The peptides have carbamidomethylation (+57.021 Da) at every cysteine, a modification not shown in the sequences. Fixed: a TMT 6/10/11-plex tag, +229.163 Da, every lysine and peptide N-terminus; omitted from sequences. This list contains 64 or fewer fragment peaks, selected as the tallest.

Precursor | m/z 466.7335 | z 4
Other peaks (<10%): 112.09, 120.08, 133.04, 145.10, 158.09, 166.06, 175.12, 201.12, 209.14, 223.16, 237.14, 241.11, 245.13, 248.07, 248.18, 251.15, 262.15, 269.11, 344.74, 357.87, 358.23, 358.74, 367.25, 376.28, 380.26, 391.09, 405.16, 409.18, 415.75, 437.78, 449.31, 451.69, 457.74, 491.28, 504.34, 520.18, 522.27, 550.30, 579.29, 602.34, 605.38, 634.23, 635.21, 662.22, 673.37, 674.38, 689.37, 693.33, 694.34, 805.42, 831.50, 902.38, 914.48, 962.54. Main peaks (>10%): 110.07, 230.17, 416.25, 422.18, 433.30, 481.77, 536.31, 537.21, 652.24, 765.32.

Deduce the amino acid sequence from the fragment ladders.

Given a precursor m/z of 466.7335 and a charge of 4+, the neutral mass equals 1862.905 Da.

y series, read from the C-terminus, starting from water plus a proton (19.018):
y1 175.12: +156.10 = R
y2 262.15: +87.03 = S
y3 422.18: +160.03 = C(+57.02)
y4 537.21: +115.03 = D
y5 652.24: +115.03 = D
y6 765.32: +113.08 = L/I
y7 902.38: +137.06 = H
Subtracting the last y ion from MH+: 961.53 = residues left unassigned

Beginning at a proton (1.007), read the b ions from the N-terminus:
b(n) 831.50: +830.49 = residues left unassigned
b(n) 962.54: +131.04 = M

Result: <830.49>MHLDDCSR, incomplete where a mass is shown. Each L may be isoleucine.

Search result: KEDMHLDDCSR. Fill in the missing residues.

- (tmt)-K(tmt)ED: calculated 830.490, observed 830.49
The whole peptide comes to 1862.902 Da, against 1862.905 measured.

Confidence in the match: high, 99%
Matched peaks: y1 = 175.12 | y2 = 262.15 | y3 = 422.18 | y4 = 537.21 | y4++ = 269.11 | y5 = 652.24 | y6 = 765.32 | y7 = 902.38 | y7++ = 451.69 | b2++ = 358.74 | b3 = 831.50 | b3++ = 416.25 | b4 = 962.54 | b4++ = 481.77 | b5++ = 550.30 | y1-NH3 = 158.09 | y2-NH3 = 245.13 | y3-NH3 = 405.16 | y4-NH3 = 520.18 | y5-H2O = 634.23 | y5-NH3 = 635.21 | HL-CO internal = 223.16 | CS internal = 248.07 | HL internal = 251.15 | DDC internal = 391.09 | immonium H = 110.07 | immonium R-NH3 = 112.09 | immonium C(cam) = 133.04 | intact tag = 230.17